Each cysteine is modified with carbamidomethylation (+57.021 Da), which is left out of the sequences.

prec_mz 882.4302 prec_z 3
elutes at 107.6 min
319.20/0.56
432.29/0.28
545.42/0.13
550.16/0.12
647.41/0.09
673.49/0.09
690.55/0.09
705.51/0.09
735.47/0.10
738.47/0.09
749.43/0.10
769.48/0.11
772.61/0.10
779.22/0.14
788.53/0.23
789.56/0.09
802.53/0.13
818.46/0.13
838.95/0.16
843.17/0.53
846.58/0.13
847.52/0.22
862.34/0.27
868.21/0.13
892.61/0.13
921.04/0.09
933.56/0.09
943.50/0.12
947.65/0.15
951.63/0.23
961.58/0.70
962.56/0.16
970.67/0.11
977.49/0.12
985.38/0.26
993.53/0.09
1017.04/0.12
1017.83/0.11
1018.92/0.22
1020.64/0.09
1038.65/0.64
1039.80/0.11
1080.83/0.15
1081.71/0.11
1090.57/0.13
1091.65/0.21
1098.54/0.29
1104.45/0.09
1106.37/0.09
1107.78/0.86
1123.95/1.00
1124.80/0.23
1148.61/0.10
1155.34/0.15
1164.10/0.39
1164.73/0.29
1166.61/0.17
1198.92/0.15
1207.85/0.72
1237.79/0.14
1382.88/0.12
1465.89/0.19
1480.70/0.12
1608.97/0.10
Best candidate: GDTEFQALVEFIEGASYDQLISGR, probability 0.99
Mods: none | Elemental formula: C117H177N29O41 | Monoisotopic mass: 2644.2657 Da | Error: +1.2 ppm | Intensity explained: 58% | Bonds covered: 14 of 23 | Source protein: Uncharacterized protein (Tb10.70.4220, Q38BS2) | Residues: 81-104 | Taxon: Trypanosoma brucei | Order not fixed by the main ion series: G1-F5, Q6-A7, F11-E13, G14-A15, G23-R24
What each peak is: y(3) (319.20), y(4) (432.29), y(5) (545.42), b(5) (550.16), y(6) (673.49), b(7) (749.43), y(7) (788.53), y(7) M+1 (789.56), b(16)-H2O 2+ (838.95), y(15) 2+ (843.17), b(8) (862.34), y(16) 2+ (892.61), y(8)-H2O or a(9) (933.56), b(9)-H2O (943.50), y(8) (951.63), b(9) (961.58), b(9) M+1 (962.56), y(9) (1038.65), y(9) M+1 (1039.80), b(10) (1090.57), y(10)-H2O (1091.65), b(20)-H2O 2+ (1098.54), b(20) 2+ (1107.78), y(11)-H2O (1148.61), b(21)-H2O 2+ (1155.34), b(21) 2+ (1164.10), y(11) (1166.61), b(22) 2+ (1207.85)

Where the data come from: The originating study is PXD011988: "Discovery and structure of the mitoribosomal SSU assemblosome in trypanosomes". Species of origin: Trypanosoma brucei brucei TREU927. Experimental condition: strain: TREU927; material: affinity-purified mitoribosomal small subunit assembly intermediate. Enzyme: trypsin. The mass spectrometer used for acquisition was LTQ Orbitrap Elite. MS2 resolution: low (0.5 m/z tolerance).